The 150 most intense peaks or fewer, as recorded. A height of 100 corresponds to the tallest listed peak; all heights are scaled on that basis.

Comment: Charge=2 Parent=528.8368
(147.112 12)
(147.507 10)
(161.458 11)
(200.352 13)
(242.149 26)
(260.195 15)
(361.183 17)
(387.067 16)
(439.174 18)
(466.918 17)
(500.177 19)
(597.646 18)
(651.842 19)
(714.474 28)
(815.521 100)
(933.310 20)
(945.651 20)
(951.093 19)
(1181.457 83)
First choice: LQTLDILLK [0.99]
Modifications: none
Monoisotopic mass: 1055.6590 Da
Cleavages seen: 4 of 8
Measured neutral mass: 1055.659 Da
Peak labels: {"147.112": "y1+", "260.195": "y2+", "714.474": "y6+", "815.521": "y7+", "242.149": "b2+"}

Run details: The sample analysed here came from Arabidopsis thaliana. The sample: strain: Col-0; extract: anti-YFP co-immunoprecipitate. Protein digestion was performed with trypsin. Instrument of acquisition: Q Exactive. The software merged each recognised isotope cluster into one peak at charge 1.